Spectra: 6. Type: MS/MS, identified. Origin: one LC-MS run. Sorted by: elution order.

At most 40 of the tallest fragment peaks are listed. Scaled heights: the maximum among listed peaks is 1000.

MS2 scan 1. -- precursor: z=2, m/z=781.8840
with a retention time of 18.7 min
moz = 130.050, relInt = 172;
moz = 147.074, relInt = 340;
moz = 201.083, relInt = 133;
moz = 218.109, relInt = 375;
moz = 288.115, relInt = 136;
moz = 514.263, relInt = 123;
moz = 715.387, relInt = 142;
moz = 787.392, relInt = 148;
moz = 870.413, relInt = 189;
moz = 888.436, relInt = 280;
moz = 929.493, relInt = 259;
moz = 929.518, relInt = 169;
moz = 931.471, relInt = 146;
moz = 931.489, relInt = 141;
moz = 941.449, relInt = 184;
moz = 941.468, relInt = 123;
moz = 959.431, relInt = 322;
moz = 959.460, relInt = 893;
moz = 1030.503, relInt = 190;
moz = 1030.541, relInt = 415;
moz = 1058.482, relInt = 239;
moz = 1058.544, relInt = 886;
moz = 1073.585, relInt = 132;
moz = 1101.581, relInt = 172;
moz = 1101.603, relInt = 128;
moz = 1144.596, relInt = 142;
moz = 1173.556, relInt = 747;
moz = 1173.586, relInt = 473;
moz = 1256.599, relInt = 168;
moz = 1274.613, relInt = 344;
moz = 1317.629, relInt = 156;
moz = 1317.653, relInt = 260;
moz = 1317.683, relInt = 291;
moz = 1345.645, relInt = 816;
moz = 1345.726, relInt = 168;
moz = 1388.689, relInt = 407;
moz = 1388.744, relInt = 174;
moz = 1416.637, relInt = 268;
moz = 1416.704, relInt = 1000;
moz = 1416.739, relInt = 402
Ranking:
  EDLRSWTAVDTAAQ (confidence 99%)
PTMs: none | Molecular formula: C66H103N19O25 | From protein: HLA class I histocompatibility antigen, alpha chain E (HLA-E, P13747) | Stretches of unproven order: E1-R4, S5-W6
Matched peaks:
moz = 130.050, relInt = 172, label = y1-NH3;
moz = 147.074, relInt = 340, label = y1;
moz = 201.083, relInt = 133, label = y2-NH3;
moz = 218.109, relInt = 375, label = y2;
moz = 288.115, relInt = 136, label = unassigned;
moz = 514.263, relInt = 123, label = b4;
moz = 715.387, relInt = 142, label = unassigned;
moz = 787.392, relInt = 148, label = b6;
moz = 870.413, relInt = 189, label = b7-H2O;
moz = 888.436, relInt = 280, label = b7;
moz = 929.493, relInt = 259, label = unassigned;
moz = 929.518, relInt = 169, label = unassigned;
moz = 931.471, relInt = 146, label = a8;
moz = 931.489, relInt = 141, label = unassigned;
moz = 941.449, relInt = 184, label = b8-H2O;
moz = 941.468, relInt = 123, label = unassigned;
moz = 959.431, relInt = 322, label = unassigned;
moz = 959.460, relInt = 893, label = b8;
moz = 1030.503, relInt = 190, label = unassigned;
moz = 1030.541, relInt = 415, label = a9;
moz = 1058.482, relInt = 239, label = unassigned;
moz = 1058.544, relInt = 886, label = b9;
moz = 1073.585, relInt = 132, label = unassigned;
moz = 1101.581, relInt = 172, label = unassigned;
moz = 1101.603, relInt = 128, label = unassigned;
moz = 1144.596, relInt = 142, label = unassigned;
moz = 1173.556, relInt = 747, label = b10;
moz = 1173.586, relInt = 473, label = unassigned;
moz = 1256.599, relInt = 168, label = b11-H2O;
moz = 1274.613, relInt = 344, label = b11;
moz = 1317.629, relInt = 156, label = unassigned;
moz = 1317.653, relInt = 260, label = a12;
moz = 1317.683, relInt = 291, label = unassigned;
moz = 1345.645, relInt = 816, label = b12;
moz = 1345.726, relInt = 168, label = unassigned;
moz = 1388.689, relInt = 407, label = a13;
moz = 1388.744, relInt = 174, label = unassigned;
moz = 1416.637, relInt = 268, label = unassigned;
moz = 1416.704, relInt = 1000, label = b13;
moz = 1416.739, relInt = 402, label = unassigned

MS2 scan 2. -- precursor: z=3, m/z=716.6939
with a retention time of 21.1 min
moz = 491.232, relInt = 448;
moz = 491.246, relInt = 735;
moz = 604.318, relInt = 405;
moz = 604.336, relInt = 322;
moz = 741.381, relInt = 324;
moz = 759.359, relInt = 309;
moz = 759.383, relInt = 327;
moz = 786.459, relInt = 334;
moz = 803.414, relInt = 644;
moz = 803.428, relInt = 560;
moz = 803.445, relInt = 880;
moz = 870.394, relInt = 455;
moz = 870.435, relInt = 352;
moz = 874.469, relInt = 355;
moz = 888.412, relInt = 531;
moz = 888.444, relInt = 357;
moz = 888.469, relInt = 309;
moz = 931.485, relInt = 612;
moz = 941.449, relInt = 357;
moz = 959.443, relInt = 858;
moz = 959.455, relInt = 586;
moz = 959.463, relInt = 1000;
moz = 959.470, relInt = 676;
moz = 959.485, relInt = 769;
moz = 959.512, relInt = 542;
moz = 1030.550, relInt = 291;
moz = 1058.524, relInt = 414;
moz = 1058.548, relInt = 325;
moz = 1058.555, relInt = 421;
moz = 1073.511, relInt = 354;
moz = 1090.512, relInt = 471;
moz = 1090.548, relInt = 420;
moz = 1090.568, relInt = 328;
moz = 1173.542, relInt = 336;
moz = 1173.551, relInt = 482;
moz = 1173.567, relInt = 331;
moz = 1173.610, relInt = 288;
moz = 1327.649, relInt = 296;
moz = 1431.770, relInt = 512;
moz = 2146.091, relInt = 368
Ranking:
  EDLRSWTAVDTAAQISEQK (confidence 90%)
PTMs: none | Molecular formula: C91H146N26O34 | From protein: HLA class I histocompatibility antigen, alpha chain E (HLA-E, P13747) | Stretches of unproven order: E1-T7, A13-Q14, S16-K19
Matched peaks:
moz = 491.232, relInt = 448, label = unassigned;
moz = 491.246, relInt = 735, label = y4;
moz = 604.318, relInt = 405, label = unassigned;
moz = 604.336, relInt = 322, label = y5;
moz = 741.381, relInt = 324, label = unassigned;
moz = 759.359, relInt = 309, label = unassigned;
moz = 759.383, relInt = 327, label = unassigned;
moz = 786.459, relInt = 334, label = unassigned;
moz = 803.414, relInt = 644, label = unassigned;
moz = 803.428, relInt = 560, label = y7;
moz = 803.445, relInt = 880, label = unassigned;
moz = 870.394, relInt = 455, label = b7-H2O;
moz = 870.435, relInt = 352, label = unassigned;
moz = 874.469, relInt = 355, label = y8;
moz = 888.412, relInt = 531, label = b7;
moz = 888.444, relInt = 357, label = unassigned;
moz = 888.469, relInt = 309, label = unassigned;
moz = 931.485, relInt = 612, label = unassigned;
moz = 941.449, relInt = 357, label = b8-H2O;
moz = 959.443, relInt = 858, label = unassigned;
moz = 959.455, relInt = 586, label = b8;
moz = 959.463, relInt = 1000, label = unassigned;
moz = 959.470, relInt = 676, label = unassigned;
moz = 959.485, relInt = 769, label = unassigned;
moz = 959.512, relInt = 542, label = unassigned;
moz = 1030.550, relInt = 291, label = unassigned;
moz = 1058.524, relInt = 414, label = b9;
moz = 1058.548, relInt = 325, label = unassigned;
moz = 1058.555, relInt = 421, label = unassigned;
moz = 1073.511, relInt = 354, label = y10-NH3;
moz = 1090.512, relInt = 471, label = unassigned;
moz = 1090.548, relInt = 420, label = y10;
moz = 1090.568, relInt = 328, label = unassigned;
moz = 1173.542, relInt = 336, label = unassigned;
moz = 1173.551, relInt = 482, label = b10;
moz = 1173.567, relInt = 331, label = unassigned;
moz = 1173.610, relInt = 288, label = unassigned;
moz = 1327.649, relInt = 296, label = b12-H2O;
moz = 1431.770, relInt = 512, label = unassigned;
moz = 2146.091, relInt = 368, label = unassigned

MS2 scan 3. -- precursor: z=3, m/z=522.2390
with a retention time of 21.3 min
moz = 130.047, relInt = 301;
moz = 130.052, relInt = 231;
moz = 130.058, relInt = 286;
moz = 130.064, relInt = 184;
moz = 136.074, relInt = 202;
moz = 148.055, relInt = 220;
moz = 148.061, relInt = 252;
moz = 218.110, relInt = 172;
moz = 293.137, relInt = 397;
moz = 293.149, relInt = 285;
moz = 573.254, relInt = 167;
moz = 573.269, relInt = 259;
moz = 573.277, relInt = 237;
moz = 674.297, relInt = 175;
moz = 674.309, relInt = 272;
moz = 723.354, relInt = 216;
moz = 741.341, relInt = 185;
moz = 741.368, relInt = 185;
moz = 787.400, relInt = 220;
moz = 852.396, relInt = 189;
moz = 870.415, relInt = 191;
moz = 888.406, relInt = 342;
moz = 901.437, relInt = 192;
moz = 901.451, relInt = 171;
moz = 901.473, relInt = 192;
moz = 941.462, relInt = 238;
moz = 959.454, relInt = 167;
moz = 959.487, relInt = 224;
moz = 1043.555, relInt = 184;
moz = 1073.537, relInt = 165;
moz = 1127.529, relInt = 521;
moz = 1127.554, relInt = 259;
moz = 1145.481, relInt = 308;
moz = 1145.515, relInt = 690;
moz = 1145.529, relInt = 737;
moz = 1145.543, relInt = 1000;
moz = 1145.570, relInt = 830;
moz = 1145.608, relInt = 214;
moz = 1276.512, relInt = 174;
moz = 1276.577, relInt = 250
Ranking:
  EDLRSWTAADMAAQ (confidence 90%)
PTMs: none | Molecular formula: C65H101N19O24S | Stretches of unproven order: E1-W6, A9-D10, A13-Q14
Matched peaks:
moz = 130.047, relInt = 301, label = unassigned;
moz = 130.052, relInt = 231, label = y1-NH3;
moz = 130.058, relInt = 286, label = unassigned;
moz = 130.064, relInt = 184, label = unassigned;
moz = 136.074, relInt = 202, label = unassigned;
moz = 148.055, relInt = 220, label = unassigned;
moz = 148.061, relInt = 252, label = unassigned;
moz = 218.110, relInt = 172, label = y2;
moz = 293.137, relInt = 397, label = unassigned;
moz = 293.149, relInt = 285, label = unassigned;
moz = 573.254, relInt = 167, label = unassigned;
moz = 573.269, relInt = 259, label = b10 2+;
moz = 573.277, relInt = 237, label = unassigned;
moz = 674.297, relInt = 175, label = unassigned;
moz = 674.309, relInt = 272, label = b12 2+;
moz = 723.354, relInt = 216, label = unassigned;
moz = 741.341, relInt = 185, label = unassigned;
moz = 741.368, relInt = 185, label = unassigned;
moz = 787.400, relInt = 220, label = b6;
moz = 852.396, relInt = 189, label = unassigned;
moz = 870.415, relInt = 191, label = b7-H2O;
moz = 888.406, relInt = 342, label = b7;
moz = 901.437, relInt = 192, label = unassigned;
moz = 901.451, relInt = 171, label = unassigned;
moz = 901.473, relInt = 192, label = unassigned;
moz = 941.462, relInt = 238, label = b8-H2O;
moz = 959.454, relInt = 167, label = b8;
moz = 959.487, relInt = 224, label = unassigned;
moz = 1043.555, relInt = 184, label = unassigned;
moz = 1073.537, relInt = 165, label = unassigned;
moz = 1127.529, relInt = 521, label = b10-H2O;
moz = 1127.554, relInt = 259, label = unassigned;
moz = 1145.481, relInt = 308, label = unassigned;
moz = 1145.515, relInt = 690, label = unassigned;
moz = 1145.529, relInt = 737, label = b10;
moz = 1145.543, relInt = 1000, label = unassigned;
moz = 1145.570, relInt = 830, label = unassigned;
moz = 1145.608, relInt = 214, label = unassigned;
moz = 1276.512, relInt = 174, label = unassigned;
moz = 1276.577, relInt = 250, label = b11

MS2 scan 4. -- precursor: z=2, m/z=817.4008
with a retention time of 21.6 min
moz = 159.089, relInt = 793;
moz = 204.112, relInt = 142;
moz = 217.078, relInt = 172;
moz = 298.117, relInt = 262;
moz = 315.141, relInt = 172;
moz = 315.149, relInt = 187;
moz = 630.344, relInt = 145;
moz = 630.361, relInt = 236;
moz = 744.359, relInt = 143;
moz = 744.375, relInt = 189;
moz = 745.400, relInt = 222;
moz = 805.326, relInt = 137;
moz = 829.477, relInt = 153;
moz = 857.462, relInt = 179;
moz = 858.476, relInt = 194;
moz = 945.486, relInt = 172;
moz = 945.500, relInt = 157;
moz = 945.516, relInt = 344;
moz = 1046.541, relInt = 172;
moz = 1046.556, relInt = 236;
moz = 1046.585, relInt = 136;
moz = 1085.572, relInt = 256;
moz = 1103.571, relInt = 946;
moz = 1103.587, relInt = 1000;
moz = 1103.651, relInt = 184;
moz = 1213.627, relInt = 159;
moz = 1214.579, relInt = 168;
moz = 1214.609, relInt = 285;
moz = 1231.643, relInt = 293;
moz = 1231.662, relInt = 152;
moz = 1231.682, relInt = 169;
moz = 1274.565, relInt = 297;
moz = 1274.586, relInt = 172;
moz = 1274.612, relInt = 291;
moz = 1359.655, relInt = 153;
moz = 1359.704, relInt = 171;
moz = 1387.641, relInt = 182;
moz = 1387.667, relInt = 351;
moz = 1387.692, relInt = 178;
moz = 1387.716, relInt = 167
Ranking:
  TDWQGTSIDRNILD (confidence 99%)
PTMs: none | Molecular formula: C69H108N20O26 | From protein: Adenosine deaminase 2 (ADA2, Q9NZK5) | Stretches of unproven order: T1-D2, R10-N11, L13-D14
Matched peaks:
moz = 159.089, relInt = 793, label = immonium W;
moz = 204.112, relInt = 142, label = unassigned;
moz = 217.078, relInt = 172, label = b2;
moz = 298.117, relInt = 262, label = unassigned;
moz = 315.141, relInt = 172, label = unassigned;
moz = 315.149, relInt = 187, label = WQ internal;
moz = 630.344, relInt = 145, label = unassigned;
moz = 630.361, relInt = 236, label = y5;
moz = 744.359, relInt = 143, label = unassigned;
moz = 744.375, relInt = 189, label = unassigned;
moz = 745.400, relInt = 222, label = y6;
moz = 805.326, relInt = 137, label = unassigned;
moz = 829.477, relInt = 153, label = unassigned;
moz = 857.462, relInt = 179, label = unassigned;
moz = 858.476, relInt = 194, label = y7;
moz = 945.486, relInt = 172, label = unassigned;
moz = 945.500, relInt = 157, label = y8;
moz = 945.516, relInt = 344, label = unassigned;
moz = 1046.541, relInt = 172, label = y9;
moz = 1046.556, relInt = 236, label = unassigned;
moz = 1046.585, relInt = 136, label = unassigned;
moz = 1085.572, relInt = 256, label = y10-H2O;
moz = 1103.571, relInt = 946, label = y10;
moz = 1103.587, relInt = 1000, label = unassigned;
moz = 1103.651, relInt = 184, label = unassigned;
moz = 1213.627, relInt = 159, label = y11-H2O;
moz = 1214.579, relInt = 168, label = unassigned;
moz = 1214.609, relInt = 285, label = y11-NH3;
moz = 1231.643, relInt = 293, label = y11;
moz = 1231.662, relInt = 152, label = unassigned;
moz = 1231.682, relInt = 169, label = unassigned;
moz = 1274.565, relInt = 297, label = unassigned;
moz = 1274.586, relInt = 172, label = b11;
moz = 1274.612, relInt = 291, label = unassigned;
moz = 1359.655, relInt = 153, label = a12;
moz = 1359.704, relInt = 171, label = unassigned;
moz = 1387.641, relInt = 182, label = unassigned;
moz = 1387.667, relInt = 351, label = b12;
moz = 1387.692, relInt = 178, label = unassigned;
moz = 1387.716, relInt = 167, label = unassigned

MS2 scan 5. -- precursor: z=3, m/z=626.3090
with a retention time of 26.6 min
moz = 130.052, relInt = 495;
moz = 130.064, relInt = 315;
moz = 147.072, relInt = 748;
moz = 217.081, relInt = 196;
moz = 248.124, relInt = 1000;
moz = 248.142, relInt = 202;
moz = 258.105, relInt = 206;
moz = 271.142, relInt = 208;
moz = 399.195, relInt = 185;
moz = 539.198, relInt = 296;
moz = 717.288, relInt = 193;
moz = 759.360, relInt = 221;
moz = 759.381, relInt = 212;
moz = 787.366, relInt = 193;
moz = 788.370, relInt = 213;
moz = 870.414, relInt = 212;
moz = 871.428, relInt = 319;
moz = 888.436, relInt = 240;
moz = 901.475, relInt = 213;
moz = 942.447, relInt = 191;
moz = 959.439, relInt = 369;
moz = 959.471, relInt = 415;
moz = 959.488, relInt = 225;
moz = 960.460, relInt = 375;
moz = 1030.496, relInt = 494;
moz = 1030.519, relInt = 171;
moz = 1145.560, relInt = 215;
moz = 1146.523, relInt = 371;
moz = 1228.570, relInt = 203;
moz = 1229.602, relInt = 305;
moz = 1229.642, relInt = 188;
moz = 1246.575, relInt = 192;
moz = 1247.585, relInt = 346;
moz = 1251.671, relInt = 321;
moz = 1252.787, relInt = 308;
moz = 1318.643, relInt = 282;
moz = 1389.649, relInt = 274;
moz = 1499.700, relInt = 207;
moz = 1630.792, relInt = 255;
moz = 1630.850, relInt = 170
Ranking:
  EDLRSWTAADTAAQITQ (confidence 99%)
PTMs: none | Molecular formula: C79H125N23O30 | Stretches of unproven order: E1-W6, A12-I15
Matched peaks:
moz = 130.052, relInt = 495, label = y1-NH3;
moz = 130.064, relInt = 315, label = unassigned;
moz = 147.072, relInt = 748, label = y1;
moz = 217.081, relInt = 196, label = a2;
moz = 248.124, relInt = 1000, label = y2;
moz = 248.142, relInt = 202, label = unassigned;
moz = 258.105, relInt = 206, label = AAD internal;
moz = 271.142, relInt = 208, label = AAQ internal;
moz = 399.195, relInt = 185, label = unassigned;
moz = 539.198, relInt = 296, label = unassigned;
moz = 717.288, relInt = 193, label = unassigned;
moz = 759.360, relInt = 221, label = unassigned;
moz = 759.381, relInt = 212, label = a6;
moz = 787.366, relInt = 193, label = b6;
moz = 788.370, relInt = 213, label = unassigned;
moz = 870.414, relInt = 212, label = b7-H2O;
moz = 871.428, relInt = 319, label = b7-NH3;
moz = 888.436, relInt = 240, label = b7;
moz = 901.475, relInt = 213, label = unassigned;
moz = 942.447, relInt = 191, label = b8-NH3;
moz = 959.439, relInt = 369, label = unassigned;
moz = 959.471, relInt = 415, label = b8;
moz = 959.488, relInt = 225, label = unassigned;
moz = 960.460, relInt = 375, label = b8 M+1;
moz = 1030.496, relInt = 494, label = b9;
moz = 1030.519, relInt = 171, label = unassigned;
moz = 1145.560, relInt = 215, label = b10;
moz = 1146.523, relInt = 371, label = unassigned;
moz = 1228.570, relInt = 203, label = b11-H2O;
moz = 1229.602, relInt = 305, label = unassigned;
moz = 1229.642, relInt = 188, label = unassigned;
moz = 1246.575, relInt = 192, label = b11;
moz = 1247.585, relInt = 346, label = unassigned;
moz = 1251.671, relInt = 321, label = unassigned;
moz = 1252.787, relInt = 308, label = unassigned;
moz = 1318.643, relInt = 282, label = unassigned;
moz = 1389.649, relInt = 274, label = unassigned;
moz = 1499.700, relInt = 207, label = b14-NH3;
moz = 1630.792, relInt = 255, label = unassigned;
moz = 1630.850, relInt = 170, label = unassigned

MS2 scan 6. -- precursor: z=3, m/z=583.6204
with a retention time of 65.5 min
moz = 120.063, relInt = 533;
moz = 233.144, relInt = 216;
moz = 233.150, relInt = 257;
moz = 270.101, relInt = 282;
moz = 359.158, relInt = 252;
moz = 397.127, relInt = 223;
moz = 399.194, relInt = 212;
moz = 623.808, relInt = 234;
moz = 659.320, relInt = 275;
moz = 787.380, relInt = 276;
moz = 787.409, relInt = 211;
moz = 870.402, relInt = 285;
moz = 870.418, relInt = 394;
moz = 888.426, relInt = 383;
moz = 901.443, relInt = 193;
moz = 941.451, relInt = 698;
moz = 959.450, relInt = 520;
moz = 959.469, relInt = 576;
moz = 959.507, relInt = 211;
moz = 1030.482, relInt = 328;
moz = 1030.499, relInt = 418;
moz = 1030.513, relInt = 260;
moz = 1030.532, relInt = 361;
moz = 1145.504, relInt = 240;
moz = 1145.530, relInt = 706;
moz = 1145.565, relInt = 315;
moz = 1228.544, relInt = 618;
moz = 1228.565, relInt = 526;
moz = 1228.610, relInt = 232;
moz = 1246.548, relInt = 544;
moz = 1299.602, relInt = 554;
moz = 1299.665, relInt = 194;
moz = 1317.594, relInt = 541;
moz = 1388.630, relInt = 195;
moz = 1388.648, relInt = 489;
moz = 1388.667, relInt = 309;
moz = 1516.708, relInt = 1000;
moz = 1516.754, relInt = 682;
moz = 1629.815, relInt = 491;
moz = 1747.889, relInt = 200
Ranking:
  EDLRSWTAADTAAQIT (confidence 99%)
PTMs: none | Molecular formula: C74H117N21O28 | Stretches of unproven order: E1-W6
Matched peaks:
moz = 120.063, relInt = 533, label = y1;
moz = 233.144, relInt = 216, label = unassigned;
moz = 233.150, relInt = 257, label = y2;
moz = 270.101, relInt = 282, label = unassigned;
moz = 359.158, relInt = 252, label = TAAD internal;
moz = 397.127, relInt = 223, label = unassigned;
moz = 399.194, relInt = 212, label = unassigned;
moz = 623.808, relInt = 234, label = b11 2+;
moz = 659.320, relInt = 275, label = b12 2+;
moz = 787.380, relInt = 276, label = b6;
moz = 787.409, relInt = 211, label = unassigned;
moz = 870.402, relInt = 285, label = unassigned;
moz = 870.418, relInt = 394, label = b7-H2O;
moz = 888.426, relInt = 383, label = b7;
moz = 901.443, relInt = 193, label = unassigned;
moz = 941.451, relInt = 698, label = b8-H2O;
moz = 959.450, relInt = 520, label = b8;
moz = 959.469, relInt = 576, label = unassigned;
moz = 959.507, relInt = 211, label = unassigned;
moz = 1030.482, relInt = 328, label = unassigned;
moz = 1030.499, relInt = 418, label = b9;
moz = 1030.513, relInt = 260, label = unassigned;
moz = 1030.532, relInt = 361, label = unassigned;
moz = 1145.504, relInt = 240, label = unassigned;
moz = 1145.530, relInt = 706, label = b10;
moz = 1145.565, relInt = 315, label = unassigned;
moz = 1228.544, relInt = 618, label = unassigned;
moz = 1228.565, relInt = 526, label = b11-H2O;
moz = 1228.610, relInt = 232, label = unassigned;
moz = 1246.548, relInt = 544, label = b11;
moz = 1299.602, relInt = 554, label = b12-H2O;
moz = 1299.665, relInt = 194, label = unassigned;
moz = 1317.594, relInt = 541, label = b12;
moz = 1388.630, relInt = 195, label = unassigned;
moz = 1388.648, relInt = 489, label = b13;
moz = 1388.667, relInt = 309, label = unassigned;
moz = 1516.708, relInt = 1000, label = b14;
moz = 1516.754, relInt = 682, label = unassigned;
moz = 1629.815, relInt = 491, label = b15;
moz = 1747.889, relInt = 200, label = unassigned

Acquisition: This one is from Homo sapiens. Sample conditions: run type: fraction series; strain: IHW09060; material: HLA-homozygous B lymphoblastoid cells; medium: RPMI with 15% fetal bovine serum and sodium pyruvate; extract: HLA-DQ-bound peptides (SPVL3 antibody affinity eluate); fraction: RP-HPLC fraction 21. Protease treatment was omitted before the peptides were measured. Spectra from TripleTOF 5600.